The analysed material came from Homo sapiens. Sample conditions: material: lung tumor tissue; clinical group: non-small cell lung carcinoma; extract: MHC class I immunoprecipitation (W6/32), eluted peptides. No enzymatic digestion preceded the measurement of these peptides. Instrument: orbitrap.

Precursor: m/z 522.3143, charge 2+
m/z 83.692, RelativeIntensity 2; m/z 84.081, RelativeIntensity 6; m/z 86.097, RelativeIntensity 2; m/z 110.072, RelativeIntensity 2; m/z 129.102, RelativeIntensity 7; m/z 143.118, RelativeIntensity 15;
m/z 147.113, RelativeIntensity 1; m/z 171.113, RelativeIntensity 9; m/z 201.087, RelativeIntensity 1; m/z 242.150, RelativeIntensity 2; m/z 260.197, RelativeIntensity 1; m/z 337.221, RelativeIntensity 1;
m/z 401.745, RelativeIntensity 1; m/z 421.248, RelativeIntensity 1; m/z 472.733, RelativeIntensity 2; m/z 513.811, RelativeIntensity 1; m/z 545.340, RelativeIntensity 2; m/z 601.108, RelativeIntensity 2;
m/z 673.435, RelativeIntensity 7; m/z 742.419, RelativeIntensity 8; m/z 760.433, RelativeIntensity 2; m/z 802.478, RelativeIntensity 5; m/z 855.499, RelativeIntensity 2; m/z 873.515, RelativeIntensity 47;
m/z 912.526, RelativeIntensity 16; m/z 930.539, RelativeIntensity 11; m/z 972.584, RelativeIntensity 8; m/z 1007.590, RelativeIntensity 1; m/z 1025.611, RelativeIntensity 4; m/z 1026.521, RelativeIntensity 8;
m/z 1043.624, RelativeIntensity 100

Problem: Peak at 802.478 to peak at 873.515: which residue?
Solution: The difference is 71.037, which corresponds to alanine (A), residue mass 71.037.

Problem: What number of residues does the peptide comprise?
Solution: The peptide has 9 residues.

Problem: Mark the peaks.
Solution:
- precursor, 1043.624
- y7, 873.515
- b8, 912.526
- a2, 143.118
- b2, 171.113
- y8, 972.584
- y5, 673.435
- K-NH3 immonium, 84.081
- y6, 802.478
- y7-H2O, 855.499
- b3, 242.150
- L/I immonium, 86.097
- y4, 545.340
- y5 2+, 337.221
- y2, 260.197
- int AE, 201.087
- y6 2+, 401.745

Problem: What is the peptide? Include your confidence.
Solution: AVAEKREKL - 99%

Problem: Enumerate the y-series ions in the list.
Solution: y2, y4, y5, y6, y7 and y8.

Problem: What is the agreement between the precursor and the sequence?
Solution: That is an error of +0.5 ppm, since the calculated m/z is 522.3140.